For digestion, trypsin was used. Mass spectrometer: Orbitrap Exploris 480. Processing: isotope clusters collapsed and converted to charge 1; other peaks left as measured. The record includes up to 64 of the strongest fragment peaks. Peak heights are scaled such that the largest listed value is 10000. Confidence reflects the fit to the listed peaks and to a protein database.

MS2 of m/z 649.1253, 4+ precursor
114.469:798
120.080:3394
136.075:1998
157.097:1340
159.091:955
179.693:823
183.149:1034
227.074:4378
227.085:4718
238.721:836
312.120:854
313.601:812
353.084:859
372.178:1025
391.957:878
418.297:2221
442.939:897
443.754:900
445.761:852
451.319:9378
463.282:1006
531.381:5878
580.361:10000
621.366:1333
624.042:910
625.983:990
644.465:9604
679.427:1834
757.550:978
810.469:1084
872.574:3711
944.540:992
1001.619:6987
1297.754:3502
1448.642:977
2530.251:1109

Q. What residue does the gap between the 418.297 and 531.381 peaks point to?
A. A gap of 113.084 fits leucine or isoleucine (L/I), residue mass 113.084.

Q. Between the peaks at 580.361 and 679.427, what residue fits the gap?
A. Observed difference: 99.066. Matching residue: valine (V). Residue mass: 99.068.

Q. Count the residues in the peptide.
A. It has 18 residues.

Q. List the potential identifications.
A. (tmtpro)-LLLLDEPSMGLSPIMVEK(tmtpro)
Confidence: 0.99

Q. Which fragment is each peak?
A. 580.361 (y2) | 644.465 (b3) | 451.319 (y1) | 1001.619 (b6) | 531.381 (b2) | 872.574 (b5) | 418.297 (b1) | 679.427 (y3) | 810.469 (y4) | 757.550 (b4)

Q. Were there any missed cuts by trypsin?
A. There are none.

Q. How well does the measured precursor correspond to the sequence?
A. Calc. m/z 649.1265, error -1.8 ppm.

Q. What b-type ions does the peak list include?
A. b1, b2, b3, b4, b5 and b6.

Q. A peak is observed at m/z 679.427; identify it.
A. At m/z 679.427: y3, corresponding to the last 3 residues (VEK), charge 1+.